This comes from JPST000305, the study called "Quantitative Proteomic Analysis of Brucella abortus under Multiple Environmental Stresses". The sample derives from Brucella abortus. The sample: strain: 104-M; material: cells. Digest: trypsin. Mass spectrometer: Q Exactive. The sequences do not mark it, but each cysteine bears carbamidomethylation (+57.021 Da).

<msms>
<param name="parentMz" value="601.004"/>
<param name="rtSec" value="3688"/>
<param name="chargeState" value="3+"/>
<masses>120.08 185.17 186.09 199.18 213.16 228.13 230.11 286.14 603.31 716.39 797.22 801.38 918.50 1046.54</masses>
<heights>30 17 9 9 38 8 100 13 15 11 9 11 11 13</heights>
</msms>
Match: LVILGGAMGATTLNADGVK, 0.90
Modifications: none
Calculated mass: 1799.9815 Da
Share of listed intensity explained: 76%
Bond coverage: 5 of 18
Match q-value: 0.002
Measured neutral mass: 1799.990 Da
Order taken from the database: L1-V2, I3-M8, G9-A10, N14-K19
Assigned peaks: 603.31 -> y_6, 716.39 -> y_7, 918.50 -> y_9, 1046.54 -> y_11, 213.16 -> b_2, 185.17 -> a_2, 186.09 -> internal GGA, 228.13 -> internal LGG, 230.11 -> internal GAT